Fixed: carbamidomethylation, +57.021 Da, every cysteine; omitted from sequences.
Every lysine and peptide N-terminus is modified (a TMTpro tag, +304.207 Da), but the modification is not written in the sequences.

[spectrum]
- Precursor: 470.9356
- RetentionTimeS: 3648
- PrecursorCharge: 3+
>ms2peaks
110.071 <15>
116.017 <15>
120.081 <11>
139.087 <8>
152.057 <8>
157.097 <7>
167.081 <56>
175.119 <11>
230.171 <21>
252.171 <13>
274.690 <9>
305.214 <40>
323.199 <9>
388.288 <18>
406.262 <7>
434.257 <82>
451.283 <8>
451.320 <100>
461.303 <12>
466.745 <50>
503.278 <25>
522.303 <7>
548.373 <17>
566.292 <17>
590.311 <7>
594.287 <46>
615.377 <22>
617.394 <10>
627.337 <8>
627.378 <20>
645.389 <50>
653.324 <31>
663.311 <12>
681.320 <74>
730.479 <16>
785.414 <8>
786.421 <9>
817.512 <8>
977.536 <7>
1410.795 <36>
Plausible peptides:
- ECSLS[Dehydrated]PK (confidence 0.90)
Mods: dehydration on S5; Calculated monoisotopic mass: 1409.7834 Da; Precursor error: +1.1 ppm; Share of listed intensity explained: 62%; Measured neutral mass: 1409.785 Da; Order not shown by the fragments: none
Identified fragments: y1 at 451.32 | b1 at 434.26 | b3 at 681.32 | int(S[Dehydrated]P) at 167.08 | b2 at 594.29 | tag ion at 305.21 | parent at 1410.80 | a3 at 653.32 | a2 at 566.29 | y2 at 548.37 | y4 at 730.48 | b3-H2O at 663.31 | y3 at 617.39 | y2²⁺ at 274.69 | y5 at 817.51 | int(S[Dehydrated]P-CO) at 139.09 | y6 at 977.54 | a1 at 406.26

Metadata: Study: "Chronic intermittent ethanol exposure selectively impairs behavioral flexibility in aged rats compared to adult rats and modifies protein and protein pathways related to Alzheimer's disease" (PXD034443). Derived from Rattus norvegicus. The sample: material: hippocampus; time: young adult (8 weeks old at start); extract: phosphopeptide enrichment; tmt mix: ethanol gavage and water gavage rats; fraction: 10. The protein sample was treated with trypsin for digestion. Spectra from Q Exactive HF.